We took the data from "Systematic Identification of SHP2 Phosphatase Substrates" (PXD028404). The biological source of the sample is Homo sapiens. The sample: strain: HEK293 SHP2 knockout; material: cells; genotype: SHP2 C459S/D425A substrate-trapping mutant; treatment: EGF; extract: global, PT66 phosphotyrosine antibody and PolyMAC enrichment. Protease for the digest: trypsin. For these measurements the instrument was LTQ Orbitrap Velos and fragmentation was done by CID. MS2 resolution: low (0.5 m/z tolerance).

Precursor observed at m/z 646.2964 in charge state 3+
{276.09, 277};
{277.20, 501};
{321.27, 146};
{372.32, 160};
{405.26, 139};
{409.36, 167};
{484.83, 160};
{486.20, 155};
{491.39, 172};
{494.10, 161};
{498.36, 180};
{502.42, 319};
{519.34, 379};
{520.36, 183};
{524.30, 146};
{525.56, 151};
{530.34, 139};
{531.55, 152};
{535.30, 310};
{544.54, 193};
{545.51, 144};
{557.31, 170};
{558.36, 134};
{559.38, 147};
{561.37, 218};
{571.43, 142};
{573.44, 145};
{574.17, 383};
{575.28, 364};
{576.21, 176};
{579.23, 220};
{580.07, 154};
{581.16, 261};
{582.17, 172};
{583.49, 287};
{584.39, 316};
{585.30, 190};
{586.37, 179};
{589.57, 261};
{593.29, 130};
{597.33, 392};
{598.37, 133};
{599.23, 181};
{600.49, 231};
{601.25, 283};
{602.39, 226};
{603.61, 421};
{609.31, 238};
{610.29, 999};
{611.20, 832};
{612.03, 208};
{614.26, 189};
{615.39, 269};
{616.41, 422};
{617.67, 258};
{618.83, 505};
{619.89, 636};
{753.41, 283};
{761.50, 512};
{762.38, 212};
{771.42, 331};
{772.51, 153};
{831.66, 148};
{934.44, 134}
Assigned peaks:
* 276.09 = y2
* 405.26 = y3
* 519.34 = y4
* 761.50 = y6
* 502.42 = y8^2
* 557.31 = b4
* 771.42 = b6
* 934.44 = b7
* 831.66 = b13^2
* 615.39 = y5-NH3
* 753.41 = b6-H2O
* 762.38 = y6 iso1
* 772.51 = b6 iso1
Proposed peptide: ALEY(ph)TIYNQELNETR
Reliability: 90%
Modifications: phosphorylation on Y4
Molecular formula: C81H126N21O32P
Intensity explained: 20%
Cleavages seen: 7 of 14
Taxon: Homo sapiens
Precursor neutral mass: 1935.867 Da
Residues whose order the peaks leave open: A1-Y4, T5-I6, N8-Q9, E10-L11, T14-R15